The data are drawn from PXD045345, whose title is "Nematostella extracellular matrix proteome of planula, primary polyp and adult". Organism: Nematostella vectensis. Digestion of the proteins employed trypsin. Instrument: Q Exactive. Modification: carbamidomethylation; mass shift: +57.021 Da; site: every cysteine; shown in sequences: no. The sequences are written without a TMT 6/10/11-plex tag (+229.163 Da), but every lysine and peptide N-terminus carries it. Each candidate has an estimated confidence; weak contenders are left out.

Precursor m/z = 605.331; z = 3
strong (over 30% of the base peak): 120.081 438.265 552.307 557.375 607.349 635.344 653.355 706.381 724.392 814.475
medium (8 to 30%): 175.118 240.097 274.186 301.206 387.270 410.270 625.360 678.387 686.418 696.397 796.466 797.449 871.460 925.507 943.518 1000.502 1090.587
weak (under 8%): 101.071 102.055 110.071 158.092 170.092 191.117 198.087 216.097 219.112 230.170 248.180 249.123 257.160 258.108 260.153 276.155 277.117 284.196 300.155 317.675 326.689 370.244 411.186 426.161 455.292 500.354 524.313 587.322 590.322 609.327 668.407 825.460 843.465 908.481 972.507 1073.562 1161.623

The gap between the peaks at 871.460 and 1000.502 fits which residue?
The observed gap, 129.042, agrees with the residue mass of glutamate (E), 129.043.

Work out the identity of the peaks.
175.118: y1
274.186: y2
387.270: y3
500.354: y4
557.375: y5
686.418: y6
814.475: y7
943.518: y8
1090.587: y9
1161.623: y10
301.206: b1
438.265: b2
552.307: b3
653.355: b4
724.392: b5
871.460: b6
1000.502: b7
158.092: y1-NH3
257.160: y2-NH3
370.244: y3-NH3
668.407: y6-H2O
796.466: y7-H2O
797.449: y7-NH3
925.507: y8-H2O
1073.562: y9-NH3
635.344: b4-H2O
706.381: b5-H2O
410.270: a2
524.313: a3
625.360: a4
696.397: a5
843.465: a6
972.507: a7
191.117: int. AF-CO
198.087: int. NT-H2O
216.097: int. NT
219.112: int. AF
240.097: int. EQ-H2O
249.123: int. FE-CO
258.108: int. EQ
277.117: int. FE
284.196: int. GLI
300.155: int. EGL
101.071: imm. Q
102.055: imm. E
110.071: imm. H
120.081: imm. F
230.170: intact tag

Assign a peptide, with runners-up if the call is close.
AHNTAFEQEGLIVR (99%)

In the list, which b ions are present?
b1, b2, b3, b4, b5, b6 and b7.

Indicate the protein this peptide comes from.
Transglutaminase-like domain-containing protein (NEMVEDRAFT_v1g97278, A7RXW8), residues 6 to 19.

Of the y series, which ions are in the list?
y1, y2, y3, y4, y5, y6, y7, y8, y9 and y10.